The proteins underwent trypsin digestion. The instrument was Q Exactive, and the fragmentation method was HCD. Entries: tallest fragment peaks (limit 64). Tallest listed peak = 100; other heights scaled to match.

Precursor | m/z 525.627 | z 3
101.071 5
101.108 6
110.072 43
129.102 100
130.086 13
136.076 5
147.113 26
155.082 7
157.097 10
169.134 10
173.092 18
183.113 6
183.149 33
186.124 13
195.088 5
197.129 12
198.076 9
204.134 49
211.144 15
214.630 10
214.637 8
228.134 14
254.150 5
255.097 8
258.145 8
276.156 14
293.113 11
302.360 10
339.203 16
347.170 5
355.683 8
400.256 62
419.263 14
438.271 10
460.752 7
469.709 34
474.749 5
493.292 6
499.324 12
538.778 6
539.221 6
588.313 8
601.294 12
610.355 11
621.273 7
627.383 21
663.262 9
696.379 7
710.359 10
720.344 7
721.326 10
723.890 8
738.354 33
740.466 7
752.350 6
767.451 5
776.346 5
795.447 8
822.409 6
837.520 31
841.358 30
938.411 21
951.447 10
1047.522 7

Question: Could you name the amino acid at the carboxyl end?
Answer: Lysine (K)

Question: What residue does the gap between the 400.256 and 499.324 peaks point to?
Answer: The spacing comes out at 99.068. That corresponds to valine (V), residue mass 99.068.

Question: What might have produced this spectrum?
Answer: KAENTGHPIQVPVGK
Conf.: 0.99

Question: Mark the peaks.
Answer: 101.071: imm(Q) | 101.108: a1+ | 110.072: imm(H) | 129.102: y1-H2O+ | 130.086: y1-NH3+ | 147.113: y1+ | 157.097: internal-VG | 169.134: internal-VP-CO | 183.113: b2-NH3+ | 183.149: internal-PI-CO | 186.124: y2-H2O+ | 195.088: internal-GH | 197.129: internal-VP | 204.134: y2+ | 211.144: internal-PI | 228.134: internal-QV | 254.150: internal-PVG | 339.203: internal-PIQ | 400.256: y4+ | 419.263: y8++ | 438.271: internal-PIQV | 474.749: b9++ | 499.324: y5+ | 538.778: b10++ | 588.313: b11++ | 601.294: b6+ | 610.355: y6-NH3+ | 627.383: y6+ | 710.359: a7+ | 720.344: b7-H2O+ | 721.326: b7-NH3+ | 723.890: y14++ | 738.354: b7+ | 740.466: y7+ | 837.520: y8+

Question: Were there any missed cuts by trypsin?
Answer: 1, after K1.

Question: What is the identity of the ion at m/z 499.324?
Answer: The signal at m/z 499.324 is annotated y5+: the last 5 residues (VPVGK), charge 1+.